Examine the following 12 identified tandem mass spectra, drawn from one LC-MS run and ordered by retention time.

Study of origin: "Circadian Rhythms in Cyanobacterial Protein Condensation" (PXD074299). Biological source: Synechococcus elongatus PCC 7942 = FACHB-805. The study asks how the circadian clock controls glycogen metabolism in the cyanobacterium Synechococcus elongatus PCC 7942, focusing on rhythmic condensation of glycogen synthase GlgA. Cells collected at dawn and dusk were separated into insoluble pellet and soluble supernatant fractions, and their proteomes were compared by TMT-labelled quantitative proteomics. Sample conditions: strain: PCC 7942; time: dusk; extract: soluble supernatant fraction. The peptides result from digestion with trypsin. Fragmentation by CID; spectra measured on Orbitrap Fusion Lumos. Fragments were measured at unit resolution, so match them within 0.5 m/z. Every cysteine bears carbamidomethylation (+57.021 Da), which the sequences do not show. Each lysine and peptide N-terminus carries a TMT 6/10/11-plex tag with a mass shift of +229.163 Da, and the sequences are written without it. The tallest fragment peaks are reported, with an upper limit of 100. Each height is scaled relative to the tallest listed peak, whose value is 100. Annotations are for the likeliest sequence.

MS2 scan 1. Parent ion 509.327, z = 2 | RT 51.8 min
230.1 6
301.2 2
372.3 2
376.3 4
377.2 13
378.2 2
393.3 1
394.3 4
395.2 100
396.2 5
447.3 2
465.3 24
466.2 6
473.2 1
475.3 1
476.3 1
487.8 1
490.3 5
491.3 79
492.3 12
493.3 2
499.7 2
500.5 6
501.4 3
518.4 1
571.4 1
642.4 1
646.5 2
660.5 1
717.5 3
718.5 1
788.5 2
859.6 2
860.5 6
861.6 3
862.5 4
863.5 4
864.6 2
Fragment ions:
b_2	372.3
y_1	376.3
y_2	447.3
y_3	518.4
b_6	642.4
y_6	717.5
y_6 isotope	718.5
Likeliest peptide: AAGAAAK
How sure: 90%
Explained intensity: 5%; Cleavages seen: 5 of 6; Organism: Synechococcus elongatus

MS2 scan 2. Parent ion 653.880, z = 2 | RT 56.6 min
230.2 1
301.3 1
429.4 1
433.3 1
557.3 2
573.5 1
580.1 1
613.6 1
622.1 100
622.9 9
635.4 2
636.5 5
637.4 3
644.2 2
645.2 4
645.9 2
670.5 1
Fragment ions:
b_1	301.3
b_2	429.4
y_2	433.3
b_3	557.3
b_4	670.5
Likeliest peptide: AQQLGM[Oxidation]GK
How sure: 90%
Explained intensity: 5%; Cleavages seen: 5 of 7

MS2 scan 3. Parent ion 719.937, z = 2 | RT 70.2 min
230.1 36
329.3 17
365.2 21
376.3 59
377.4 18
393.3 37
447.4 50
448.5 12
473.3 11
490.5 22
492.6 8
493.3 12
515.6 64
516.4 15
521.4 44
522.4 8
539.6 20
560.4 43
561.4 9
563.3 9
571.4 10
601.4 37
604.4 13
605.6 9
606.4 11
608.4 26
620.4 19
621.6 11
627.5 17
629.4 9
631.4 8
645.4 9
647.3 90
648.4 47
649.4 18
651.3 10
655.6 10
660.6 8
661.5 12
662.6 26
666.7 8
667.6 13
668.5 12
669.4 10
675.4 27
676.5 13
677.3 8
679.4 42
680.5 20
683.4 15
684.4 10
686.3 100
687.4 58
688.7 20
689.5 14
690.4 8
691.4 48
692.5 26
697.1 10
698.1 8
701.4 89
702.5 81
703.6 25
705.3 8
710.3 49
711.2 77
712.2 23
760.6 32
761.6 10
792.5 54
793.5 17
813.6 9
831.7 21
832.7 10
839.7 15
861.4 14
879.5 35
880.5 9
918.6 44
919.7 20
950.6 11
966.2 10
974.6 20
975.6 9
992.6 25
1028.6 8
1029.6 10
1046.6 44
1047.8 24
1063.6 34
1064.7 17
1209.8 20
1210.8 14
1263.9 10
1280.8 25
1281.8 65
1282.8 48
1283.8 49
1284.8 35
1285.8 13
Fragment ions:
a_1	365.2
y_1	376.3
y_1 isotope	377.4
b_1	393.3
y_2	447.4
y_2 isotope	448.5
a_2	493.3
b_2	521.4
b_2 isotope	522.4
y_3	560.4
y_3 isotope	561.4
b_3	608.4
y_4-H2O	629.4
y_4	647.3
y_4 isotope	648.4
b_4-H2O	661.5
b_4	679.4
b_4 isotope	680.5
precursor-H2O^2+	711.2
y_5	760.6
y_5 isotope	761.6
b_5	792.5
b_5 isotope	793.5
y_6-H2O	813.6
y_6	831.7
y_6 isotope	832.7
b_6-H2O	861.4
b_6	879.5
b_6 isotope	880.5
y_7	918.6
y_7 isotope	919.7
b_7-H2O	974.6
b_7	992.6
y_8-H2O	1028.6
y_8	1046.6
y_8 isotope	1047.8
b_8	1063.6
b_8 isotope	1064.7
Likeliest peptide: YQSALSLAK
How sure: 99%
Explained intensity: 43%; Cleavages seen: 8 of 8; Organism: Synechococcus elongatus

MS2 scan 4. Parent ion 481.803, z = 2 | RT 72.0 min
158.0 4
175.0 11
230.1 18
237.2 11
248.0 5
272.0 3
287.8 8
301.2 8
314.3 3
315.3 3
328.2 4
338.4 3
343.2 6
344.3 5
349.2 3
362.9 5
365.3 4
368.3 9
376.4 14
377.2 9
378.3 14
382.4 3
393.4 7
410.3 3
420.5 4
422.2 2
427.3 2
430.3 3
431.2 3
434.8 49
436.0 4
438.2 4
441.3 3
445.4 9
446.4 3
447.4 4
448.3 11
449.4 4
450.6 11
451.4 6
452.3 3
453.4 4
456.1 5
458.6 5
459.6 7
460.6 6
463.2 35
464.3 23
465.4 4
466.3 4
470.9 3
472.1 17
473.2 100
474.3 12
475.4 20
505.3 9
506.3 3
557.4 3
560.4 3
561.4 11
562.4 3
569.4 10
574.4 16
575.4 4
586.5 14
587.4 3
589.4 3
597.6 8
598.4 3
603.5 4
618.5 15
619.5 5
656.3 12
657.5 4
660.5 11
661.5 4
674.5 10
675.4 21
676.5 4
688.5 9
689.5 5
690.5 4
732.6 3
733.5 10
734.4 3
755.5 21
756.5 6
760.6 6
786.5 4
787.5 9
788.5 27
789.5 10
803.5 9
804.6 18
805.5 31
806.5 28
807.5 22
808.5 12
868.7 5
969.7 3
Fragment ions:
y_1	175.0
y_3-NH3	328.2
a_1	349.2
y_4-NH3	441.3
precursor-H2O^2+	473.2
b_3	505.3
b_3 isotope	506.3
y_6-NH3	569.4
y_6	586.5
y_6 isotope	587.4
b_4	618.5
b_4 isotope	619.5
b_5	675.4
b_5 isotope	676.5
b_6	788.5
b_6 isotope	789.5
Likeliest peptide: FGAIGIR
How sure: 85%
Could also be: anything else, probability 15%
Explained intensity: 25%; Cleavages seen: 5 of 6

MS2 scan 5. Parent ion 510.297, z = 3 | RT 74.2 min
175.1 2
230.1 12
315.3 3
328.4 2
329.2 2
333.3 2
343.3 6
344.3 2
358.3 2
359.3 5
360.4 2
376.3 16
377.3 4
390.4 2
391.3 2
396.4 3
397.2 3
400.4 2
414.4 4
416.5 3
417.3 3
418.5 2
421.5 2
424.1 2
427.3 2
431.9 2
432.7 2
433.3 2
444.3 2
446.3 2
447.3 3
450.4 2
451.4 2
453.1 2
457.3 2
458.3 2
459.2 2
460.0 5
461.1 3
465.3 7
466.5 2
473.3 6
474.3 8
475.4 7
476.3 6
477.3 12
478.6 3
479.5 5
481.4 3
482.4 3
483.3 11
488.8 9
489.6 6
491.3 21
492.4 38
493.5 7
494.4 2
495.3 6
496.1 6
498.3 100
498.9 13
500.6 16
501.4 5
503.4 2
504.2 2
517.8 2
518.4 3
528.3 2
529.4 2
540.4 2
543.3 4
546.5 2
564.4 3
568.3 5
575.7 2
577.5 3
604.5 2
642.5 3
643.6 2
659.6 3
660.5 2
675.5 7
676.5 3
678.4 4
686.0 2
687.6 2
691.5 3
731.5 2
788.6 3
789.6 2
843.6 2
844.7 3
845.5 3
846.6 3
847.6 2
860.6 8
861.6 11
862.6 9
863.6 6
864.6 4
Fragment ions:
y_1	376.3
y_1 isotope	377.3
y_2	477.3
b_6^2+	483.3
y_3	564.4
b_4	678.4
Likeliest peptide: YAITWTSTK
How sure: 90%
Explained intensity: 9%; Cleavages seen: 4 of 8

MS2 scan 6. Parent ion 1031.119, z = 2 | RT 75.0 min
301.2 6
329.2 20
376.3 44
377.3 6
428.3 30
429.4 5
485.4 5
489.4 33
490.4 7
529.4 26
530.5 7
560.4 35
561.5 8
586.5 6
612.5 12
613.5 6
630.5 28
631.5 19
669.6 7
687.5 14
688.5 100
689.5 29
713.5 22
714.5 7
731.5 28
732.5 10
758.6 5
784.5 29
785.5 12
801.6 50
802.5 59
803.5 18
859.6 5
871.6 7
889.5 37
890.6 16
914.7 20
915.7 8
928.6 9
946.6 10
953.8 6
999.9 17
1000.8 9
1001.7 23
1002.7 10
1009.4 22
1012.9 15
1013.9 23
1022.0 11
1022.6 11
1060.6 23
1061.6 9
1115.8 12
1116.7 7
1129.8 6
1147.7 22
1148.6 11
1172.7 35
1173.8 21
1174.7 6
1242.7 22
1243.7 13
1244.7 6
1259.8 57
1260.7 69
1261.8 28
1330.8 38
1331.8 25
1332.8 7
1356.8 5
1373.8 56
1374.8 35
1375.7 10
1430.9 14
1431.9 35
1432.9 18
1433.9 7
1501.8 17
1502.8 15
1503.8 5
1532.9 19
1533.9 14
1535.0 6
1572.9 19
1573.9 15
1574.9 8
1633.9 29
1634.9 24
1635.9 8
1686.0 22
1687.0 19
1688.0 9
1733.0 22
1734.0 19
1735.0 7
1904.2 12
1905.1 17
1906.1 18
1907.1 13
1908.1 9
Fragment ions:
a_1	301.2
b_1	329.2
y_1	376.3
y_1 isotope	377.3
b_2	428.3
b_2 isotope	429.4
y_2	489.4
y_2 isotope	490.4
b_3	529.4
b_3 isotope	530.5
y_3	560.4
y_3 isotope	561.5
b_4-H2O	612.5
b_4	630.5
y_4	631.5
y_5	688.5
y_5 isotope	689.5
b_5-H2O	713.5
b_5	731.5
b_5 isotope	732.5
b_6-H2O or y_6-NH3	784.5
y_6	801.6
b_6	802.5
b_6 isotope	803.5
b_7-H2O	871.6
b_7	889.5
b_7 isotope	890.6
y_7	914.7
y_7 isotope	915.7
b_8-H2O	928.6
b_8	946.6
y_8	1001.7
y_8 isotope	1002.7
precursor-H2O^2+	1022.0
b_9	1060.6
b_9 isotope	1061.6
y_9	1115.8
y_9 isotope	1116.7
b_10-H2O	1129.8
b_10	1147.7
b_10 isotope	1148.6
y_10	1172.7
y_10 isotope	1173.8
b_11-H2O or y_11-NH3	1242.7
y_11	1259.8
b_11	1260.7
b_11 isotope	1261.8
y_12	1330.8
y_12 isotope	1331.8
b_12-NH3	1356.8
b_12	1373.8
b_12 isotope	1374.8
b_13	1430.9
y_13	1431.9
y_13 isotope	1432.9
b_14	1501.8
b_14 isotope	1502.8
y_14	1532.9
y_14 isotope	1533.9
b_15	1572.9
b_15 isotope	1573.9
y_15	1633.9
y_15 isotope	1634.9
b_16	1686.0
b_16 isotope	1687.0
y_16	1733.0
y_16 isotope	1734.0
Likeliest peptide: VVTTTASGNSLIGAAIK
How sure: 99%
Explained intensity: 83%; Cleavages seen: 16 of 16; Organism: Synechococcus elongatus

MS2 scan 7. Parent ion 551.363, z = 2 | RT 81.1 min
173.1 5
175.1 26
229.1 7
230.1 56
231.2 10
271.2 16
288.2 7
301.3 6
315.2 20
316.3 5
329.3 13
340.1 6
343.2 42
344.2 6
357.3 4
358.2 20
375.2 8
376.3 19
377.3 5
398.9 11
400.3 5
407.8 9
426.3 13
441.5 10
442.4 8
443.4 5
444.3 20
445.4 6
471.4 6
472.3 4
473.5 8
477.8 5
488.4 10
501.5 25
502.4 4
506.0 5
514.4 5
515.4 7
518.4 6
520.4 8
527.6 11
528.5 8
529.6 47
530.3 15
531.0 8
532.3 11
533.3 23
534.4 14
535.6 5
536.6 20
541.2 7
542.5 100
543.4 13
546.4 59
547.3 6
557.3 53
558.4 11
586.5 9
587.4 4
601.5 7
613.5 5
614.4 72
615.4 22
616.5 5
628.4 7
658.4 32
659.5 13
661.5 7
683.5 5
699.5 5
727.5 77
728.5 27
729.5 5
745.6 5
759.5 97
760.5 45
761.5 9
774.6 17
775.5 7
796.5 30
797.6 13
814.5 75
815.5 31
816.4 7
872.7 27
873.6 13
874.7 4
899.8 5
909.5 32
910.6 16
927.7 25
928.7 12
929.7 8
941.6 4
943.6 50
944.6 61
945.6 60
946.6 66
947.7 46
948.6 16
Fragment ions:
y_1	175.1
y_2-NH3	271.2
y_2	288.2
y_5^2+	301.3
a_1	315.2
b_1	343.2
y_3-H2O	357.3
y_3-NH3	358.2
y_3	375.2
b_2-H2O	426.3
b_2	444.3
b_2 isotope	445.4
y_4	488.4
precursor-H2O^2+	542.5
a_4	586.5
y_5	601.5
b_4	614.4
b_4 isotope	615.4
y_6	658.4
y_6 isotope	659.5
a_5	699.5
b_5	727.5
b_5 isotope	728.5
y_7	759.5
y_7 isotope	760.5
b_6-H2O	796.5
b_6-H2O isotope	797.6
b_6	814.5
b_6 isotope	815.5
b_7	927.7
b_7 isotope	928.7
Likeliest peptide: LTGILSLR
How sure: 99%
Explained intensity: 46%; Cleavages seen: 7 of 7

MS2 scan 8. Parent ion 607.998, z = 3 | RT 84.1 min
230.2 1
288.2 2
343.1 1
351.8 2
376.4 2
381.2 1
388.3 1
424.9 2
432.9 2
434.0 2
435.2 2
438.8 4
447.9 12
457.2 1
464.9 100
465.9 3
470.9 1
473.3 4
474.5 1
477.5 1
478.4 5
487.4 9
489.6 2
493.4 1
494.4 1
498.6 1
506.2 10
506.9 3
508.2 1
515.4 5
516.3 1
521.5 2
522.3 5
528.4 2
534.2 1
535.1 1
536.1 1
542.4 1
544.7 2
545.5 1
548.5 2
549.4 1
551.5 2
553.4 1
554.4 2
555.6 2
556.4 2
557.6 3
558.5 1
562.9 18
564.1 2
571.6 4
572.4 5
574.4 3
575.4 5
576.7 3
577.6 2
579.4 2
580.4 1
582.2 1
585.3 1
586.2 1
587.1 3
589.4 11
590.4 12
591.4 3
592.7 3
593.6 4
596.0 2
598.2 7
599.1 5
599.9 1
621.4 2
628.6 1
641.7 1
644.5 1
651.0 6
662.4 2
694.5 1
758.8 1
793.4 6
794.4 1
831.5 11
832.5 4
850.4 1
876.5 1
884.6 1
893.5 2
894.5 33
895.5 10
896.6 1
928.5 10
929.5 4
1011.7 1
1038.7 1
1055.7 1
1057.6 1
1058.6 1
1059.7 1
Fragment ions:
b_6^2+	447.9
y_8^2+	464.9
b_7-H2O^2+	487.4
y_9^2+	515.4
y_4	522.3
b_3	575.4
b_10^2+	651.0
b_5	793.4
b_5 isotope	794.4
y_7	831.5
y_7 isotope	832.5
b_6	894.5
b_6 isotope	895.5
y_8	928.5
y_8 isotope	929.5
Likeliest peptide: LTMSMTPPLVSM[Oxidation]LR
How sure: 99%
Explained intensity: 52%; Cleavages seen: 5 of 13; Organism: Synechococcus elongatus

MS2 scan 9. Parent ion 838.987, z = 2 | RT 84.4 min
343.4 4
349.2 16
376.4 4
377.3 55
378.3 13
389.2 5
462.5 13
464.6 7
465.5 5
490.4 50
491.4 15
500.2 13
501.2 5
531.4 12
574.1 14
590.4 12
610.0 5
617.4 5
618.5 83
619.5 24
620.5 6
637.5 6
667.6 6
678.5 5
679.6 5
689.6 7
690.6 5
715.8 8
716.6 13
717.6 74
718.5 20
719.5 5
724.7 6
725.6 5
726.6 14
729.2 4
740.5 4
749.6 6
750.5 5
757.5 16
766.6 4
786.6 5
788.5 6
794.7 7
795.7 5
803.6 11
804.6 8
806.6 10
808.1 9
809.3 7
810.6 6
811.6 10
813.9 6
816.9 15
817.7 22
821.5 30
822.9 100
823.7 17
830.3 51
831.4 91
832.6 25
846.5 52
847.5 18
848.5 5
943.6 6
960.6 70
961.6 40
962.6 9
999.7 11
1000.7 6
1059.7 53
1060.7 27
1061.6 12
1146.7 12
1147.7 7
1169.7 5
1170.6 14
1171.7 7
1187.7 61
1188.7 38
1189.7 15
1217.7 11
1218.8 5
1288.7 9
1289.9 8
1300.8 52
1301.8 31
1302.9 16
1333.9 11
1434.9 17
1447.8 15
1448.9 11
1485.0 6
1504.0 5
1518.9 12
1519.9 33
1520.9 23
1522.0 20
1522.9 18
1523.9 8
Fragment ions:
a_1	349.2
b_1	377.3
b_1 isotope	378.3
y_3	389.2
a_2	462.5
b_2	490.4
b_2 isotope	491.4
y_5	531.4
a_3	590.4
b_3	618.5
b_3 isotope	619.5
y_6	678.5
a_4	689.6
b_4	717.6
b_4 isotope	718.5
y_7	749.6
a_5	803.6
precursor-H2O^2+	830.3
b_5	831.4
b_5 isotope	832.6
y_8	846.5
y_8 isotope	847.5
y_9-NH3	943.6
y_9	960.6
y_9 isotope	961.6
b_7	999.7
b_7 isotope	1000.7
y_10	1059.7
y_10 isotope	1060.7
b_8	1146.7
b_8 isotope	1147.7
y_11-H2O	1169.7
y_11	1187.7
y_11 isotope	1188.7
b_9	1217.7
b_9 isotope	1218.8
b_10	1288.7
b_10 isotope	1289.9
y_12	1300.8
y_12 isotope	1301.8
b_12-H2O	1485.0
Likeliest peptide: FIQVNPAFAATLR
How sure: 99%
Explained intensity: 62%; Cleavages seen: 10 of 12

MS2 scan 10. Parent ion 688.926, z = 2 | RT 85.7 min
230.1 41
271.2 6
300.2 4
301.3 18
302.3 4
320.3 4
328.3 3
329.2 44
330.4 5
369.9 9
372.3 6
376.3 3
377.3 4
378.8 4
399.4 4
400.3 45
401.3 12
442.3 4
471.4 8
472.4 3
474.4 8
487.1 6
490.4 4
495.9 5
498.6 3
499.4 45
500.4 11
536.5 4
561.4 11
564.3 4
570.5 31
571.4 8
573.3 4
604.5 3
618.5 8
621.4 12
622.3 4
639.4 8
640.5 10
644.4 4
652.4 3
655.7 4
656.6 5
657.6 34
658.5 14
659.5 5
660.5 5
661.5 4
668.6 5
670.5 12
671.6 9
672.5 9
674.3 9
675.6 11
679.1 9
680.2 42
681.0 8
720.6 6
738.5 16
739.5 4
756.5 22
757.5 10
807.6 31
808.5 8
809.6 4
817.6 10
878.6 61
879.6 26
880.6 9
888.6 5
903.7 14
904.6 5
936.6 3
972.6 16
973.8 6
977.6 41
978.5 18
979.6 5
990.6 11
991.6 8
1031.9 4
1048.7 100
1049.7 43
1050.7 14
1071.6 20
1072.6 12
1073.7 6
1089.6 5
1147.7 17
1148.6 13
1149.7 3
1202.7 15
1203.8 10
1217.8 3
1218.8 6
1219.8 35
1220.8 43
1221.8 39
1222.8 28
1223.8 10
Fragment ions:
y_2-NH3	271.2
a_1	301.3
b_1	329.2
a_2	372.3
b_2	400.3
b_2 isotope	401.3
a_3	471.4
y_4	474.4
b_3	499.4
b_3 isotope	500.4
b_4	570.5
b_4 isotope	571.4
y_5-NH3	604.5
y_5	621.4
y_5 isotope	622.3
b_5-H2O	639.4
precursor-H2O^2+	680.2
b_6-H2O	738.5
b_6-H2O isotope	739.5
b_6	756.5
b_6 isotope	757.5
y_7	807.6
y_7 isotope	808.5
y_8	878.6
y_8 isotope	879.6
b_7	903.7
b_7 isotope	904.6
b_8-H2O	972.6
b_8-H2O isotope	973.8
y_9	977.6
y_9 isotope	978.5
b_8	990.6
b_8 isotope	991.6
y_10	1048.7
y_10 isotope	1049.7
b_9-H2O	1071.6
b_9-H2O isotope	1072.6
b_9	1089.6
b_10	1202.7
b_10 isotope	1203.8
Likeliest peptide: VAVASVFSVIR
How sure: 99%
Explained intensity: 59%; Cleavages seen: 9 of 10; Organism: Synechococcus elongatus

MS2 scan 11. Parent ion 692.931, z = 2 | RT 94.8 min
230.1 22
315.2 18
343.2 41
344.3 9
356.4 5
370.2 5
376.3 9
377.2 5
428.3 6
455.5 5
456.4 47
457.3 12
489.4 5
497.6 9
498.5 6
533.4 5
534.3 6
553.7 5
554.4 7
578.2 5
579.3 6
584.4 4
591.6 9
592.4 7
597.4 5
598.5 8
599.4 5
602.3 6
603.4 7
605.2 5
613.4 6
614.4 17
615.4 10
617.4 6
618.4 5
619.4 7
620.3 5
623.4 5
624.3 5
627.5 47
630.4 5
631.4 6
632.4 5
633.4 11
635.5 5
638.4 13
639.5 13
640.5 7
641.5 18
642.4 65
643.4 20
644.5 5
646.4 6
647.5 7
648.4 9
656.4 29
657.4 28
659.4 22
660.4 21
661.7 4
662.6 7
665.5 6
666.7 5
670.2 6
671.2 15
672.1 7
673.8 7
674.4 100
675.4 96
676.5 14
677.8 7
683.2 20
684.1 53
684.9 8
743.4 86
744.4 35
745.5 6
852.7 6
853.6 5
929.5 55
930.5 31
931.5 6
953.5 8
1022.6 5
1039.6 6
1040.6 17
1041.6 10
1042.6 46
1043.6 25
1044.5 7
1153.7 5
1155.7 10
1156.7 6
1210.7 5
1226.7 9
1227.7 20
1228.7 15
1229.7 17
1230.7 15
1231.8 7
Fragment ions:
a_1	315.2
b_1	343.2
a_2	428.3
b_2	456.4
b_2 isotope	457.3
a_3	614.4
b_3	642.4
b_3 isotope	643.4
y_6	646.4
precursor-H2O^2+	684.1
y_7	743.4
y_7 isotope	744.4
b_5	852.7
y_8	929.5
y_8 isotope	930.5
b_6	953.5
b_7-H2O	1022.6
b_7	1040.6
b_7 isotope	1041.6
y_9	1042.6
y_9 isotope	1043.6
b_8	1153.7
b_9	1210.7
Likeliest peptide: LLWPLTSLGR
How sure: 99%
Explained intensity: 41%; Cleavages seen: 9 of 9

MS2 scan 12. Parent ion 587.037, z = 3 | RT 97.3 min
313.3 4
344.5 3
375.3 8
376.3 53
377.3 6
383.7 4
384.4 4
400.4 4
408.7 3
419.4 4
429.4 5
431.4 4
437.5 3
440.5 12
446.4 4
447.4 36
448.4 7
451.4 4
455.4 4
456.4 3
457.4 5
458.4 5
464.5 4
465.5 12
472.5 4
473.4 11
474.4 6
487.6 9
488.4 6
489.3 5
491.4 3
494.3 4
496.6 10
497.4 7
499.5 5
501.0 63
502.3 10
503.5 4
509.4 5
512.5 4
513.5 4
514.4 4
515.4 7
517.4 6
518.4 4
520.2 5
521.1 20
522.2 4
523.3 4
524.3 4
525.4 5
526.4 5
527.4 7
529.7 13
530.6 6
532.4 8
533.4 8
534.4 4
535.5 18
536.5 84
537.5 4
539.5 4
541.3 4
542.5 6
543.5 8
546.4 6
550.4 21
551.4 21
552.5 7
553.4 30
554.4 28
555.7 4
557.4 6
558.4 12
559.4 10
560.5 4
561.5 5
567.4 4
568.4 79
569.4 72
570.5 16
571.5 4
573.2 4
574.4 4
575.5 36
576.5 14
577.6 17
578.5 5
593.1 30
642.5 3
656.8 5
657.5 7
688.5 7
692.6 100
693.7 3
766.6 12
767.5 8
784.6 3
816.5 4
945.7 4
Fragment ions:
y_1	376.3
y_1 isotope	377.3
y_2	447.4
y_2 isotope	448.4
b_7^2+	465.5
b_8^2+	501.0
b_9^2+	536.5
y_3-NH3	558.4
y_3	575.5
y_3 isotope	576.5
b_10^2+	593.1
y_4	688.5
b_12^2+	692.6
b_6	816.5
Likeliest peptide: IAMSLAIAALQAK
How sure: 90%
Explained intensity: 39%; Cleavages seen: 7 of 12; Organism: Synechococcus elongatus